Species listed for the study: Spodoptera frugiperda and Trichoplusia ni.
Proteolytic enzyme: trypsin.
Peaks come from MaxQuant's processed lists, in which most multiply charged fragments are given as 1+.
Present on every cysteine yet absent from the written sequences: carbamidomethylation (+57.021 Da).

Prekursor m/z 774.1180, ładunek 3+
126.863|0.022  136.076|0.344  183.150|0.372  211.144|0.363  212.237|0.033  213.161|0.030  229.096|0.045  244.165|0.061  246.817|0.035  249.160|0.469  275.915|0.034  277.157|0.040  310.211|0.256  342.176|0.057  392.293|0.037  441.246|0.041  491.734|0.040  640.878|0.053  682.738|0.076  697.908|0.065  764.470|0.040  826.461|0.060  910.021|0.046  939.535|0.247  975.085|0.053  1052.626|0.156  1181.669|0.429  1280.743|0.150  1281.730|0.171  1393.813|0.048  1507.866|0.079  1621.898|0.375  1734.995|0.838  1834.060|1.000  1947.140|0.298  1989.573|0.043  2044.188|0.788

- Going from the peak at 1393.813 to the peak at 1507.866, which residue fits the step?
  Gap: 114.053 | Match: asparagine (N) | Residue mass: 114.043

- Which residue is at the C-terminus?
  Lysine, i.e. K.

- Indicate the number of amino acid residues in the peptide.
  It contains 20 residues.

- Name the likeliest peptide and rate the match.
  YIPLVLNNLVEIINRPNTPK [99%]

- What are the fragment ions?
  y(2) (244.165) | y(7) (826.461) | y(8) (939.535) | y(9) (1052.626) | y(10) (1181.669) | y(11) (1280.743) | y(11) 2+ (640.878) | y(12) (1393.813) | y(13) (1507.866) | y(14) (1621.898) | y(15) (1734.995) | y(16) (1834.060) | y(17) (1947.140) | y(18) (2044.188) | b(2) (277.157) | y(4)-H2O (441.246) | a(2) (249.160) | internal-IP-CO (183.150) | internal-IP (211.144) | internal-LV (213.161) | internal-NN (229.096) | internal-LNN (342.176) | imm. Y (136.076)